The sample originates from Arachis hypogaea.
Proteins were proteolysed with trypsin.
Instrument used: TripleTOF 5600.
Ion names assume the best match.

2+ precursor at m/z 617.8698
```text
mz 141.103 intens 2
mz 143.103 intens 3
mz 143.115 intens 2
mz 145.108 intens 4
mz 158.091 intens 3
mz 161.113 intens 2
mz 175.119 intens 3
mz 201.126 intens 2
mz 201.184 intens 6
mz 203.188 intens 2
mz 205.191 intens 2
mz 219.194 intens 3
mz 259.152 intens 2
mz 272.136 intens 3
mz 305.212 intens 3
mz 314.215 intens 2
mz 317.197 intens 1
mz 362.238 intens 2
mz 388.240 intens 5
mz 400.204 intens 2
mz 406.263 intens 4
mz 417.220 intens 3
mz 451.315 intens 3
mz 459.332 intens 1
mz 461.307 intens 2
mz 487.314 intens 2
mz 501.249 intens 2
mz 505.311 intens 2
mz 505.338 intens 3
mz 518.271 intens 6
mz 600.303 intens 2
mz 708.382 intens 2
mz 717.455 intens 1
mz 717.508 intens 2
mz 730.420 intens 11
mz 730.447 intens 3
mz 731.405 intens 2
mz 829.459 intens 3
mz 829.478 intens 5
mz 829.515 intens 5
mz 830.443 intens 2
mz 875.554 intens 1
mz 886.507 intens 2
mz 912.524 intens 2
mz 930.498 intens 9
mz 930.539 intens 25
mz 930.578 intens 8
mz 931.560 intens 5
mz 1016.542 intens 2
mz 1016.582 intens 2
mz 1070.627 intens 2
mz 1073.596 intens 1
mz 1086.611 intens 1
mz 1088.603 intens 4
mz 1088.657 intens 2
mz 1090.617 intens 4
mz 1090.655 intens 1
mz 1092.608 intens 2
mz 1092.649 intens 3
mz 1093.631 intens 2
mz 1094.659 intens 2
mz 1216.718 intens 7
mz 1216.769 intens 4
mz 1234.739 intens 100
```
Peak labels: [(175.119, "y1+ +R"), (417.220, "y5+"), (518.271, "y6+ +T"), (730.420, "y8+ +IV"), (829.478, "y9+ +V"), (406.263, "b1+ +[iTRAQ8plex]-T"), (505.338, "b2+ +V"), (875.554, "b6+"), (158.091, "y1-NH3+"), (272.136, "y3-NH3+"), (501.249, "y6-NH3+"), (600.303, "y7-NH3+"), (487.314, "b2-H2O+"), (1234.739, "prec+"), (305.212, "tag ion")]
Leading candidate: [iTRAQ8plex]-TVIVTGAGGR
Confidence: toss-up, 50%
Other candidates: [iTRAQ8plex]-TVLVTGAGGR (toss-up, 50%)